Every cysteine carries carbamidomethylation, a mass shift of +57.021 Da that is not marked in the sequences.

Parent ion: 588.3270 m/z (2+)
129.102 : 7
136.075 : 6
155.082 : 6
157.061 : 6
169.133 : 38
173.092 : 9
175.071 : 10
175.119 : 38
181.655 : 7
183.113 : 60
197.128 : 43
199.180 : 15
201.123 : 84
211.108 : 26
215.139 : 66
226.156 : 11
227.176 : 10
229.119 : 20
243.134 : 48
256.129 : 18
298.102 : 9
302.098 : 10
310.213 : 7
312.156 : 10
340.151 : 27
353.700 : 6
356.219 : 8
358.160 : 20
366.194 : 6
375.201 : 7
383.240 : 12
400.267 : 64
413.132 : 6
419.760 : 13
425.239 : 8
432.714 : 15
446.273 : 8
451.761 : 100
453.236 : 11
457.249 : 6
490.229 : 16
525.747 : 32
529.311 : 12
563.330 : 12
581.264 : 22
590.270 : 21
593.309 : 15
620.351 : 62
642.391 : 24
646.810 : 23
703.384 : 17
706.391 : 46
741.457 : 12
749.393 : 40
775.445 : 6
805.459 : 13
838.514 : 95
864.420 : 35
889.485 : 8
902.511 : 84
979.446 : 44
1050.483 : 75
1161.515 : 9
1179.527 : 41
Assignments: 175.119 -> y1; 446.273 -> y4; 593.309 -> y5; 706.391 -> y6; 353.700 -> y6^2; 805.459 -> y7; 902.511 -> y8; 451.761 -> y8^2; 175.071 -> b2; 529.311 -> y5-64; 642.391 -> y6-64; 741.457 -> y7-64; 838.514 -> y8-64; 419.760 -> y8-64^2; 157.061 -> b2-18; 256.129 -> b3-18; 310.213 -> PVI internal; 457.249 -> PVIM(ox) internal
Rank 1: SSVPVIM(ox)VTAR, 99%
Elemental formula: C50H90N14O16S | Monoisotopic mass: 1174.6380 Da | Share of listed intensity explained: 31% | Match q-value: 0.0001 | Species: Mycobacterium tuberculosis | Precursor neutral mass: 1174.639 Da | Order not shown by the fragments: V8-A10
Likely interfering peptide: EVEILEADDEGYPKR/3 at m/z 588.29, with 229.119 -> b2; 358.160 -> b3; 400.267 -> y3; 563.330 -> y4; 620.351 -> y5; 749.393 -> y6; 864.420 -> y7; 979.446 -> y8; 1050.483 -> y9; 1179.527 -> y10

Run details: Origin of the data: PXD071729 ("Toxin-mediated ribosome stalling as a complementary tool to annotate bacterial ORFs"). Sample organism: Mycobacterium tuberculosis H37Rv. Enzymatic digestion was performed using trypsin. The peptides were measured on Orbitrap Eclipse.